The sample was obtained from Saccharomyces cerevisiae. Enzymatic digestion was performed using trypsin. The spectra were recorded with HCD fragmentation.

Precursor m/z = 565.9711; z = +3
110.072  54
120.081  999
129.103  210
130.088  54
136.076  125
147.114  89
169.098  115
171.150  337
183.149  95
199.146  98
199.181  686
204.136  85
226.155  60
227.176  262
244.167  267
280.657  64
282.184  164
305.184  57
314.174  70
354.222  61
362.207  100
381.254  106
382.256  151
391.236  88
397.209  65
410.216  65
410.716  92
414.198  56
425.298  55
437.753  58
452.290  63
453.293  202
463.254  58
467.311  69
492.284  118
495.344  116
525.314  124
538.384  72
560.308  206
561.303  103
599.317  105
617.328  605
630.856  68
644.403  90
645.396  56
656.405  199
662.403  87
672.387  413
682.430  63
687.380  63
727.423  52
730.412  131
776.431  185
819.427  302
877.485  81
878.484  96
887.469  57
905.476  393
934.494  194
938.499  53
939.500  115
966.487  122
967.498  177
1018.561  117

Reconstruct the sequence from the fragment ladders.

The precursor, m/z 565.9711 with charge state 3+, has neutral mass 1694.891 Da.

Reading from the C-terminal end, the y series starts at water plus a proton (19.018):
y1 147.114: +128.096 = K
y2 204.136: +57.022 = G
y3 305.184: +101.048 = T
y4 362.207: +57.023 = G
y5 463.254: +101.047 = T
y6 560.308: +97.054 = P
y7 617.328: +57.020 = G
y8 730.412: +113.084 = L/I
y9 877.485: +147.073 = F
What is left from the last y ion to MH+: 818.41 = residues not identified by this step

b fragments, read from the N-terminus, starting with one proton (1.007):
b(n) 525.314: +524.307 = residues not identified by this step
b(n) 672.387: +147.073 = F
b(n) 819.427: +147.040 = M(+15.99)
b(n) 966.487: +147.060 = F

That gives [524.307 Da]FM[+15.9949]FLGPTGTGK; these steps do not settle the rest. Each L may be isoleucine.

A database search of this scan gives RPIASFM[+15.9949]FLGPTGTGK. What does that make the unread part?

- RPIAS: calculated 524.307, observed 524.307
The whole peptide comes to 1694.881 Da, against 1694.891 measured.

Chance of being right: 0.99
Fragment assignments:
147.114: y1
204.136: y2
305.184: y3
362.207: y4
463.254: y5
560.308: y6
280.657: y6^2
617.328: y7
730.412: y8
877.485: y9
525.314: b5
672.387: b6
819.427: b7
410.216: b7^2
966.487: b8
129.103: y1-H2O
130.088: y1-NH3
599.317: y7-H2O
938.499: a8
282.184: int PIA
414.198: int PTGTG
120.081: imm(F)